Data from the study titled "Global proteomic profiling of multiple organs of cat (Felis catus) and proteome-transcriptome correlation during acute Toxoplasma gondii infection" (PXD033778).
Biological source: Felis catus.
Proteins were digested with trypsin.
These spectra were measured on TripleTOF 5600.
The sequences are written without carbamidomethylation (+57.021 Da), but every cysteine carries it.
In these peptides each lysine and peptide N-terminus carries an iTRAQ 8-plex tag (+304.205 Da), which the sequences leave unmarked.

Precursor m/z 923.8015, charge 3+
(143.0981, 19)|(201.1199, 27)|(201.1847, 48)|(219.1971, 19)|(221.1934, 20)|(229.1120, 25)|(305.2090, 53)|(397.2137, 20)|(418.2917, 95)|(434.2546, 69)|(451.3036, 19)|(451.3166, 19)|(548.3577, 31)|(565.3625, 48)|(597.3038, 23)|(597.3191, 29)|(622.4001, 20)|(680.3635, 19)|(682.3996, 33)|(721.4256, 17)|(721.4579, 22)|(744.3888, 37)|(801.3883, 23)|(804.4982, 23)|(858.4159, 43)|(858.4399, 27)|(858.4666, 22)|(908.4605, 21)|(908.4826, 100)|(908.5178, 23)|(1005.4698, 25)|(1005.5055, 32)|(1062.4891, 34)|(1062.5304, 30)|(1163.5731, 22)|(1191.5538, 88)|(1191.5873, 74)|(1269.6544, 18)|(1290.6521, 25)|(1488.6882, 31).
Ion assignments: y4-H2O 2+ 397.2137, b1 434.2546, y1 451.3166, y2 565.3625, b2 597.3191, b3 744.3888, b5 858.4399, y5 908.4826, b6 1005.5055, b7 1062.5304, a8 1163.5731, b8 1191.5538, b9 1290.6521, b11-H2O 1488.6882
ID: EYFGGFGEVESIELPMDNK [high]
Modifications: only the fixed ones
Mass error: -0.1 ppm
Backbone bonds with an ion: 11 of 18
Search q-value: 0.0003
Protein's organism: Felis catus
Precursor neutral mass: 2768.383 Da